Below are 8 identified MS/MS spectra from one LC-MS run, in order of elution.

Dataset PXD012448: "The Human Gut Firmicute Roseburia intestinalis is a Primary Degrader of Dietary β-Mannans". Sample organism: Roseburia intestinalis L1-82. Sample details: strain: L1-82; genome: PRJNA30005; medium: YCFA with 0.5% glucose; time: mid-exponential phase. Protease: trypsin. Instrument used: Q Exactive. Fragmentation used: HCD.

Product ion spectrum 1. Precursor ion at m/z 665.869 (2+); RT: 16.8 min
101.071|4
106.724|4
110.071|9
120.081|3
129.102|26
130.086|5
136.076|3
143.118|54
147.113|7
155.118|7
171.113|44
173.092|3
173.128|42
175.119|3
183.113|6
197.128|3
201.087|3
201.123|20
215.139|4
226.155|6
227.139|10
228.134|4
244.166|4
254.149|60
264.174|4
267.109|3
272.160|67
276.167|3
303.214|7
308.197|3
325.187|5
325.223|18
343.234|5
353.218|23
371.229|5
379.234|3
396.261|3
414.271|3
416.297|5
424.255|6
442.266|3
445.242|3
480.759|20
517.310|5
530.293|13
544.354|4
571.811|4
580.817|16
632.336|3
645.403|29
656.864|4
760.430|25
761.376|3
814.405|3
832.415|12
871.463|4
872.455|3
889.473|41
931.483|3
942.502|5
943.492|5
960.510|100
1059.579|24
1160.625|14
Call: GLTVAEDTQLRK (confidence 99%)
PTMs: none | Backbone bonds with an ion: 10 of 11 | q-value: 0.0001 | From protein: Large ribosomal subunit protein uL10 (rplJ, C7G6S3) | Position in protein: 31-42 | Observed mass: 1329.723 Da
Assigned peaks:
101.071|4 [Q immonium]
106.724|4 [none]
110.071|9 [none]
120.081|3 [none]
129.102|26 [y1-H2O+]
130.086|5 [y1-NH3+]
136.076|3 [none]
143.118|54 [a2+]
147.113|7 [y1+]
155.118|7 [none]
171.113|44 [b2+]
173.092|3 [internal AE-CO]
173.128|42 [internal TV-CO]
175.119|3 [none]
183.113|6 [internal TV-H2O]
197.128|3 [internal LT-H2O]
201.087|3 [internal AE]
201.123|20 [internal TV]
215.139|4 [internal LT]
226.155|6 [none]
227.139|10 [none]
228.134|4 [none]
244.166|4 [a3+]
254.149|60 [b3-H2O+]
264.174|4 [none]
267.109|3 [none]
272.160|67 [b3+]
276.167|3 [none]
303.214|7 [y2+]
308.197|3 [none]
325.187|5 [none]
325.223|18 [none]
343.234|5 [a4+]
353.218|23 [b4-H2O+]
371.229|5 [b4+]
379.234|3 [none]
396.261|3 [none]
414.271|3 [a5+]
416.297|5 [y3+]
424.255|6 [b5-H2O+]
442.266|3 [b5+]
445.242|3 [y7++]
480.759|20 [y8++]
517.310|5 [none]
530.293|13 [y9++]
544.354|4 [y4+]
571.811|4 [y10-H2O++]
580.817|16 [y10++]
632.336|3 [none]
645.403|29 [y5+]
656.864|4 [prec-H2O++]
760.430|25 [y6+]
761.376|3 [none]
814.405|3 [none]
832.415|12 [none]
871.463|4 [y7-H2O+]
872.455|3 [none]
889.473|41 [y7+]
931.483|3 [none]
942.502|5 [y8-H2O+]
943.492|5 [y8-NH3+]
960.510|100 [y8+]
1059.579|24 [y9+]
1160.625|14 [y10+]

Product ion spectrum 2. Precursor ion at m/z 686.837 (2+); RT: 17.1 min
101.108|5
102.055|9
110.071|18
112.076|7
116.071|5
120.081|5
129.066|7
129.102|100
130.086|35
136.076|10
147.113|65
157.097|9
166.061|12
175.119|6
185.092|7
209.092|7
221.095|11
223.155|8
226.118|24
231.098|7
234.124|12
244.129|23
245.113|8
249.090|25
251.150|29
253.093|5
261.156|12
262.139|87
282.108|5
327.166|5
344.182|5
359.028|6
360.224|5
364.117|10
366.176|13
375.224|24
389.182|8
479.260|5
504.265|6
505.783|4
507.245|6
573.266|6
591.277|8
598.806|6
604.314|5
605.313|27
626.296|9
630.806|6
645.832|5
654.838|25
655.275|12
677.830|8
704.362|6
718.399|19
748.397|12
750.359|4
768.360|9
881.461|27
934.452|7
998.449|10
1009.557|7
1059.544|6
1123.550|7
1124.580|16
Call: M[Oxidation]TDKYITEIDK (confidence 99%)
PTMs: oxidation on M1 | Backbone bonds with an ion: 9 of 10 | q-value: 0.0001 | From protein: Ribosome-recycling factor (frr, C7GFX6) | Position in protein: 162-172 | Observed mass: 1371.659 Da
Assigned peaks:
101.108|5 [K immonium]
102.055|9 [E immonium]
110.071|18 [none]
112.076|7 [none]
116.071|5 [none]
120.081|5 [none]
129.066|7 [none]
129.102|100 [y1-H2O+]
130.086|35 [y1-NH3+]
136.076|10 [Y immonium]
147.113|65 [y1+]
157.097|9 [none]
166.061|12 [none]
175.119|6 [none]
185.092|7 [b2-CH4SO+]
209.092|7 [none]
221.095|11 [a2+]
223.155|8 [none]
226.118|24 [none]
231.098|7 [internal TE]
234.124|12 [none]
244.129|23 [y2-H2O+]
245.113|8 [y2-NH3+]
249.090|25 [b2+]
251.150|29 [none]
253.093|5 [none]
261.156|12 [none]
262.139|87 [y2+]
282.108|5 [none]
327.166|5 [none]
344.182|5 [internal ITE]
359.028|6 [none]
360.224|5 [none]
364.117|10 [b3+]
366.176|13 [none]
375.224|24 [y3+]
389.182|8 [none]
479.260|5 [none]
504.265|6 [y4+]
505.783|4 [none]
507.245|6 [internal YITE]
573.266|6 [none]
591.277|8 [b5-CH4SO+]
598.806|6 [none]
604.314|5 [y10-H2O++]
605.313|27 [y5+]
626.296|9 [none]
630.806|6 [none]
645.832|5 [none]
654.838|25 [prec-CH4SO++]
655.275|12 [b5+]
677.830|8 [prec-H2O++]
704.362|6 [b6-CH4SO+]
718.399|19 [y6+]
748.397|12 [none]
750.359|4 [none]
768.360|9 [b6+]
881.461|27 [y7+]
934.452|7 [b8-CH4SO+]
998.449|10 [b8+]
1009.557|7 [y8+]
1059.544|6 [none]
1123.550|7 [none]
1124.580|16 [y9+]

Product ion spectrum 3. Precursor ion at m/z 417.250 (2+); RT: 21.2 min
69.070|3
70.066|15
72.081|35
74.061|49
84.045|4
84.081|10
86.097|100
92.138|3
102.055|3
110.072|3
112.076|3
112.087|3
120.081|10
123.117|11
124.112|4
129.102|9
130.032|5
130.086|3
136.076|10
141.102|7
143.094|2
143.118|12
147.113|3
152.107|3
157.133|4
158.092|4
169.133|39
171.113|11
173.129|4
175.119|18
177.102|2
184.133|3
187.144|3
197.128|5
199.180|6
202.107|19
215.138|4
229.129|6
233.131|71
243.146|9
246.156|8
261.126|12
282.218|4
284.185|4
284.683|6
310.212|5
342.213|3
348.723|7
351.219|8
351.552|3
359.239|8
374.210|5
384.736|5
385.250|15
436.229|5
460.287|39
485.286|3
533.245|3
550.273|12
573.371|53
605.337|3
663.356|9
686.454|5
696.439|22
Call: M[Oxidation]IITIAR (confidence 99%)
PTMs: oxidation on M1 | Backbone bonds with an ion: 6 of 6 | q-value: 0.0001 | From protein: Cytidylate kinase (cmk_7, C7G862) | Position in protein: 1-7 | Observed mass: 832.485 Da
Assigned peaks:
69.070|3 [none]
70.066|15 [none]
72.081|35 [none]
74.061|49 [T immonium]
84.045|4 [none]
84.081|10 [none]
86.097|100 [L/I immonium]
92.138|3 [none]
102.055|3 [none]
110.072|3 [none]
112.076|3 [none]
112.087|3 [R-NH3 immonium]
120.081|10 [none]
123.117|11 [none]
124.112|4 [none]
129.102|9 [none]
130.032|5 [none]
130.086|3 [none]
136.076|10 [none]
141.102|7 [none]
143.094|2 [none]
143.118|12 [none]
147.113|3 [none]
152.107|3 [none]
157.133|4 [none]
158.092|4 [y1-NH3+]
169.133|39 [none]
171.113|11 [none]
173.129|4 [none]
175.119|18 [y1+]
177.102|2 [none]
184.133|3 [none]
187.144|3 [internal IT-CO]
197.128|5 [b2-CH4SO+]
199.180|6 [none]
202.107|19 [none]
215.138|4 [internal IT]
229.129|6 [y2-NH3+]
233.131|71 [a2+]
243.146|9 [none]
246.156|8 [y2+]
261.126|12 [b2+]
282.218|4 [none]
284.185|4 [none]
284.683|6 [none]
310.212|5 [b3-CH4SO+]
342.213|3 [y3-NH3+]
348.723|7 [none]
351.219|8 [none]
351.552|3 [none]
359.239|8 [y3+]
374.210|5 [b3+]
384.736|5 [none]
385.250|15 [prec-CH4SO++]
436.229|5 [none]
460.287|39 [y4+]
485.286|3 [none]
533.245|3 [none]
550.273|12 [none]
573.371|53 [y5+]
605.337|3 [none]
663.356|9 [none]
686.454|5 [y6+]
696.439|22 [none]

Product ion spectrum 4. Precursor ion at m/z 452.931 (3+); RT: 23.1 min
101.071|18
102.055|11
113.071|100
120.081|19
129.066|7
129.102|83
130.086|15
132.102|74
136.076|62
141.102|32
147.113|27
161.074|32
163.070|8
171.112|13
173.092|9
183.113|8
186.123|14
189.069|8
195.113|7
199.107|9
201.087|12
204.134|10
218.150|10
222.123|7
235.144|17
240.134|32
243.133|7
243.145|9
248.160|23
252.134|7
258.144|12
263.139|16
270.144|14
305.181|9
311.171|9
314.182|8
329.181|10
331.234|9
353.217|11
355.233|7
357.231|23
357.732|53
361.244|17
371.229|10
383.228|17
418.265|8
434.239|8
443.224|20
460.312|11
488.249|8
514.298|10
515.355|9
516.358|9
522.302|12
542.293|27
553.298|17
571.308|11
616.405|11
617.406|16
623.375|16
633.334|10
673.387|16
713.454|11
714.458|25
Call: EKIEALGGKAEVI (confidence 90%)
PTMs: none | Backbone bonds with an ion: 5 of 12 | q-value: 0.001 | From protein: Large ribosomal subunit protein uL15 (rplO, C7GCY5) | Position in protein: 134-146 | Observed mass: 1355.771 Da
Assigned peaks:
101.071|18 [none]
102.055|11 [a1+]
113.071|100 [none]
120.081|19 [none]
129.066|7 [none]
129.102|83 [none]
130.086|15 [none]
132.102|74 [y1+]
136.076|62 [none]
141.102|32 [none]
147.113|27 [none]
161.074|32 [none]
163.070|8 [none]
171.112|13 [none]
173.092|9 [none]
183.113|8 [none]
186.123|14 [none]
189.069|8 [none]
195.113|7 [none]
199.107|9 [none]
201.087|12 [none]
204.134|10 [none]
218.150|10 [none]
222.123|7 [none]
235.144|17 [none]
240.134|32 [b2-H2O+]
243.133|7 [none]
243.145|9 [none]
248.160|23 [none]
252.134|7 [none]
258.144|12 [b2+]
263.139|16 [none]
270.144|14 [none]
305.181|9 [none]
311.171|9 [none]
314.182|8 [none]
329.181|10 [none]
331.234|9 [none]
353.217|11 [b3-H2O+]
355.233|7 [none]
357.231|23 [none]
357.732|53 [none]
361.244|17 [none]
371.229|10 [b3+]
383.228|17 [none]
418.265|8 [none]
434.239|8 [none]
443.224|20 [none]
460.312|11 [none]
488.249|8 [none]
514.298|10 [none]
515.355|9 [none]
516.358|9 [none]
522.302|12 [none]
542.293|27 [none]
553.298|17 [b5-H2O+]
571.308|11 [b5+]
616.405|11 [none]
617.406|16 [none]
623.375|16 [none]
633.334|10 [none]
673.387|16 [y7+]
713.454|11 [none]
714.458|25 [none]

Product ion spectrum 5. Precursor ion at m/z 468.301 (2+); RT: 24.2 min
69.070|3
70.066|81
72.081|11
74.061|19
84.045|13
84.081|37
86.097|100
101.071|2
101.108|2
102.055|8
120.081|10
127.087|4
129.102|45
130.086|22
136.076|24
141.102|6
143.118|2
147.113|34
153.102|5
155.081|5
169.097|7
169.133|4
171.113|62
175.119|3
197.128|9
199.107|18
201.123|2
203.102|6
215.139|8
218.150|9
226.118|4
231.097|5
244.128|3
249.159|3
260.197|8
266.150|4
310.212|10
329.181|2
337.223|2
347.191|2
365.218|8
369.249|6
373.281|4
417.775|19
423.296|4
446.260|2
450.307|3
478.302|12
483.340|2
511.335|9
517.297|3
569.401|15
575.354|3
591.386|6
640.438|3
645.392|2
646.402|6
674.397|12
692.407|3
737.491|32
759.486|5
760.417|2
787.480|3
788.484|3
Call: TPPAPVLIK (confidence 99%)
PTMs: none | Backbone bonds with an ion: 7 of 8 | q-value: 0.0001 | From protein: Large ribosomal subunit protein uL11 (rplK, C7G6S6) | Position in protein: 72-80 | Observed mass: 934.587 Da
Assigned peaks:
69.070|3 [none]
70.066|81 [P immonium]
72.081|11 [V immonium]
74.061|19 [a1+]
84.045|13 [none]
84.081|37 [K-NH3 immonium]
86.097|100 [L/I immonium]
101.071|2 [none]
101.108|2 [K immonium]
102.055|8 [none]
120.081|10 [none]
127.087|4 [none]
129.102|45 [y1-H2O+]
130.086|22 [y1-NH3+]
136.076|24 [none]
141.102|6 [internal PA-CO]
143.118|2 [none]
147.113|34 [y1+]
153.102|5 [none]
155.081|5 [none]
169.097|7 [internal PA]
169.133|4 [internal PV-CO]
171.113|62 [a2+]
175.119|3 [none]
197.128|9 [internal PV]
199.107|18 [b2+]
201.123|2 [none]
203.102|6 [none]
215.139|8 [none]
218.150|9 [none]
226.118|4 [none]
231.097|5 [none]
244.128|3 [none]
249.159|3 [none]
260.197|8 [y2+]
266.150|4 [internal PPA]
310.212|10 [internal PVL]
329.181|2 [none]
337.223|2 [none]
347.191|2 [none]
365.218|8 [internal PAPV]
369.249|6 [y7++]
373.281|4 [y3+]
417.775|19 [y8++]
423.296|4 [internal PVLI]
446.260|2 [none]
450.307|3 [none]
478.302|12 [internal PAPVL]
483.340|2 [none]
511.335|9 [none]
517.297|3 [none]
569.401|15 [y5+]
575.354|3 [internal PPAPVL]
591.386|6 [internal PAPVLI]
640.438|3 [y6+]
645.392|2 [none]
646.402|6 [none]
674.397|12 [none]
692.407|3 [none]
737.491|32 [y7+]
759.486|5 [none]
760.417|2 [none]
787.480|3 [none]
788.484|3 [none]
Probably mixed in: M[Oxidation]TDKYITEIDKAVEAK [z=4] - y2+ = 218.15, y3+ = 347.19, y4+ = 446.26, y5+ = 517.30, y6+ = 645.39, y7+ = 760.42

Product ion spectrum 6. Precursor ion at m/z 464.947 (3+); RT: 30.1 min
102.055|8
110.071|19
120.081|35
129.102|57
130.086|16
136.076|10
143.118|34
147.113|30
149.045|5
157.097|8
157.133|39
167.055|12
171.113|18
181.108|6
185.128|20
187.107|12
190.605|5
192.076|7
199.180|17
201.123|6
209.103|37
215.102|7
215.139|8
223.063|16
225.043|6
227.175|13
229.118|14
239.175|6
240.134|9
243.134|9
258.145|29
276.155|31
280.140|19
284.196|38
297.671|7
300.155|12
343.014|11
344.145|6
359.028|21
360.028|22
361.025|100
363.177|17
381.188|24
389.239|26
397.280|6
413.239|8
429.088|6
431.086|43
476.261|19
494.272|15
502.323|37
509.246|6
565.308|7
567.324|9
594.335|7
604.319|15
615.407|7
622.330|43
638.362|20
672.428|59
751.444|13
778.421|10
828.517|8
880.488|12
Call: AHATIAGVGILIEK (confidence 99%)
PTMs: none | Backbone bonds with an ion: 12 of 13 | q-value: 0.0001 | From protein: Xanthine phosphoribosyltransferase (xpt, C7GE66) | Position in protein: 146-159 | Observed mass: 1391.819 Da
Assigned peaks:
102.055|8 [E immonium]
110.071|19 [H immonium]
120.081|35 [none]
129.102|57 [y1-H2O+]
130.086|16 [y1-NH3+]
136.076|10 [none]
143.118|34 [none]
147.113|30 [y1+]
149.045|5 [none]
157.097|8 [none]
157.133|39 [none]
167.055|12 [none]
171.113|18 [none]
181.108|6 [a2+]
185.128|20 [none]
187.107|12 [none]
190.605|5 [none]
192.076|7 [none]
199.180|17 [none]
201.123|6 [none]
209.103|37 [b2+]
215.102|7 [none]
215.139|8 [none]
223.063|16 [none]
225.043|6 [none]
227.175|13 [none]
229.118|14 [none]
239.175|6 [none]
240.134|9 [none]
243.134|9 [none]
258.145|29 [y2-H2O+]
276.155|31 [y2+]
280.140|19 [b3+]
284.196|38 [internal GIL]
297.671|7 [none]
300.155|12 [none]
343.014|11 [none]
344.145|6 [none]
359.028|21 [none]
360.028|22 [none]
361.025|100 [none]
363.177|17 [b4-H2O+]
381.188|24 [b4+]
389.239|26 [y3+]
397.280|6 [internal GILI]
413.239|8 [none]
429.088|6 [none]
431.086|43 [none]
476.261|19 [b5-H2O+]
494.272|15 [b5+]
502.323|37 [y4+]
509.246|6 [none]
565.308|7 [b6+]
567.324|9 [none]
594.335|7 [a7+]
604.319|15 [b7-H2O+]
615.407|7 [y5+]
622.330|43 [b7+]
638.362|20 [none]
672.428|59 [y6+]
751.444|13 [none]
778.421|10 [b9+]
828.517|8 [y8+]
880.488|12 [none]

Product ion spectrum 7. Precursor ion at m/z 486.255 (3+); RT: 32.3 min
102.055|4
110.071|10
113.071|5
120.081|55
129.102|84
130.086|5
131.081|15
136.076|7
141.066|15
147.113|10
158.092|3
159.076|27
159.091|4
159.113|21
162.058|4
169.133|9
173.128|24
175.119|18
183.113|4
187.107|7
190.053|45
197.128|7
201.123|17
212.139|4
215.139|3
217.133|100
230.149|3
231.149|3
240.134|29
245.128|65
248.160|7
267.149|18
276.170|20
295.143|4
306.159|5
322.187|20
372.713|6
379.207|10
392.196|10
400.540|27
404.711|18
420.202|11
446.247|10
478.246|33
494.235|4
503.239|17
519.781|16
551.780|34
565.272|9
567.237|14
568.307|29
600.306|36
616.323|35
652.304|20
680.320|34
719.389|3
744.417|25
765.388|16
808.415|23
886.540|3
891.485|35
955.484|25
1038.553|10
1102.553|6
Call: ASVPFFKLM[Oxidation]NMR (confidence 99%)
PTMs: oxidation on M9 | Backbone bonds with an ion: 10 of 11 | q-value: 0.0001 | From protein: short-chain-enoyl-CoA hydratase (crt, C7G753) | Position in protein: 93-104 | Observed mass: 1455.743 Da
Assigned peaks:
102.055|4 [none]
110.071|10 [none]
113.071|5 [none]
120.081|55 [F immonium]
129.102|84 [none]
130.086|5 [none]
131.081|15 [a2+]
136.076|7 [none]
141.066|15 [b2-H2O+]
147.113|10 [none]
158.092|3 [y1-NH3+]
159.076|27 [b2+]
159.091|4 [none]
159.113|21 [none]
162.058|4 [none]
169.133|9 [none]
173.128|24 [none]
175.119|18 [y1+]
183.113|4 [none]
187.107|7 [none]
190.053|45 [none]
197.128|7 [none]
201.123|17 [none]
212.139|4 [none]
215.139|3 [none]
217.133|100 [none]
230.149|3 [a3+]
231.149|3 [none]
240.134|29 [b3-H2O+]
245.128|65 [none]
248.160|7 [none]
267.149|18 [none]
276.170|20 [none]
295.143|4 [none]
306.159|5 [y2+]
322.187|20 [none]
372.713|6 [y6-CH4SO++]
379.207|10 [none]
392.196|10 [internal PFF]
400.540|27 [y9+++]
404.711|18 [y6++]
420.202|11 [y3+]
446.247|10 [y7-CH4SO++]
478.246|33 [y7++]
494.235|4 [none]
503.239|17 [y4-CH4SO+]
519.781|16 [y8-CH4SO++]
551.780|34 [y8++]
565.272|9 [none]
567.237|14 [y4+]
568.307|29 [y9-CH4SO++]
600.306|36 [y9++]
616.323|35 [y5-CH4SO+]
652.304|20 [none]
680.320|34 [y5+]
719.389|3 [none]
744.417|25 [y6-CH4SO+]
765.388|16 [none]
808.415|23 [y6+]
886.540|3 [none]
891.485|35 [y7-CH4SO+]
955.484|25 [y7+]
1038.553|10 [y8-CH4SO+]
1102.553|6 [y8+]

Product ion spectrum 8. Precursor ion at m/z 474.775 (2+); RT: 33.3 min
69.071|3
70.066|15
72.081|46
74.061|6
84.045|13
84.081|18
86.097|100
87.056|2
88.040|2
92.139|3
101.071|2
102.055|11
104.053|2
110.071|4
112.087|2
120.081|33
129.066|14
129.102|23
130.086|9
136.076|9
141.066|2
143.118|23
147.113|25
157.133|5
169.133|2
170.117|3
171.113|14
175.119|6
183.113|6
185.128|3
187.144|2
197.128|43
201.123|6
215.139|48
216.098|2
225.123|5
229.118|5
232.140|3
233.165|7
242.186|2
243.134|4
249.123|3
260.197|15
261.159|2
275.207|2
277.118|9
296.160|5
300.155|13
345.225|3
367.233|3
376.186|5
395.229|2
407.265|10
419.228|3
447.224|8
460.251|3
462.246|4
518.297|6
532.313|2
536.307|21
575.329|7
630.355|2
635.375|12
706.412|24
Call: EIAVEFIK (confidence 99%)
PTMs: none | Backbone bonds with an ion: 6 of 7 | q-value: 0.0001 | From protein: Glycerol uptake operon antiterminator regulatory protein (glpP, C7GAT0) | Position in protein: 74-81 | Observed mass: 947.535 Da
Assigned peaks:
69.071|3 [none]
70.066|15 [none]
72.081|46 [V immonium]
74.061|6 [none]
84.045|13 [E-H2O immonium]
84.081|18 [K-NH3 immonium]
86.097|100 [L/I immonium]
87.056|2 [none]
88.040|2 [none]
92.139|3 [none]
101.071|2 [none]
102.055|11 [a1+]
104.053|2 [none]
110.071|4 [none]
112.087|2 [none]
120.081|33 [F immonium]
129.066|14 [none]
129.102|23 [y1-H2O+]
130.086|9 [y1-NH3+]
136.076|9 [none]
141.066|2 [none]
143.118|23 [internal AV-CO]
147.113|25 [y1+]
157.133|5 [internal IA-CO]
169.133|2 [none]
170.117|3 [none]
171.113|14 [internal AV]
175.119|6 [none]
183.113|6 [none]
185.128|3 [internal IA]
187.144|2 [none]
197.128|43 [none]
201.123|6 [internal VE-CO]
215.139|48 [a2+]
216.098|2 [none]
225.123|5 [b2-H2O+]
229.118|5 [internal VE]
232.140|3 [none]
233.165|7 [internal FI-CO]
242.186|2 [y2-H2O+]
243.134|4 [b2+]
249.123|3 [internal EF-CO]
260.197|15 [y2+]
261.159|2 [internal FI]
275.207|2 [none]
277.118|9 [internal EF]
296.160|5 [b3-H2O+]
300.155|13 [internal AVE]
345.225|3 [none]
367.233|3 [none]
376.186|5 [internal VEF]
395.229|2 [b4-H2O+]
407.265|10 [y3+]
419.228|3 [none]
447.224|8 [internal AVEF]
460.251|3 [none]
462.246|4 [none]
518.297|6 [y4-H2O+]
532.313|2 [none]
536.307|21 [y4+]
575.329|7 [none]
630.355|2 [none]
635.375|12 [y5+]
706.412|24 [y6+]